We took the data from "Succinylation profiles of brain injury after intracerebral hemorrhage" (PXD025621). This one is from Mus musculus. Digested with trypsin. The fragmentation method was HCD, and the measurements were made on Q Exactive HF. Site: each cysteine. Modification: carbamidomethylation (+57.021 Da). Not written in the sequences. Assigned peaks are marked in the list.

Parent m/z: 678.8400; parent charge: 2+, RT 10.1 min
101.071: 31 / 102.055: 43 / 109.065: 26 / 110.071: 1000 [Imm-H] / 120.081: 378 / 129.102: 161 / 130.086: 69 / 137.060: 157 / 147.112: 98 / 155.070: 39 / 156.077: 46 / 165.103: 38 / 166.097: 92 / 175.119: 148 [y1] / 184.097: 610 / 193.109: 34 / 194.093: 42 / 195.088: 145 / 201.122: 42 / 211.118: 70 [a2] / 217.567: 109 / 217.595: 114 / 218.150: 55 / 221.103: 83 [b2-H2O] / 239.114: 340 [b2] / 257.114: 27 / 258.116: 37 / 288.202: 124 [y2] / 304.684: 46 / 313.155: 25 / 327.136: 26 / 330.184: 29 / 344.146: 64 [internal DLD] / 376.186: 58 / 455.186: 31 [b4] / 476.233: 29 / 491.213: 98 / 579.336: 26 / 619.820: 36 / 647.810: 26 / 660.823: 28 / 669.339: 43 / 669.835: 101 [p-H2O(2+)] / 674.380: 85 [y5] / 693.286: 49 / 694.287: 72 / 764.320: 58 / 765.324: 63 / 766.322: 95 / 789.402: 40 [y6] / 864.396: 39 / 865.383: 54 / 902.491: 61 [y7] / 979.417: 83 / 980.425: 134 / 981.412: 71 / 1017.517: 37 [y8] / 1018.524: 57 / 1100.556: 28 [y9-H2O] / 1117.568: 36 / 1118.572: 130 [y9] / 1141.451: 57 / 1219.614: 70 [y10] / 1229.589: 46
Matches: {"HTTDLDASK[Succinyl]IR": "99%"}
Modified residues: succinylation on K9
Calculated mass: 1355.6681 Da
Mass error: -2.0 ppm
Cleavages seen: 8 of 10
From protein: Creatine kinase U-type, mitochondrial (Ckmt1, P30275)
Location: 141-151
Organism: Mus musculus
Neutral mass: 1355.665 Da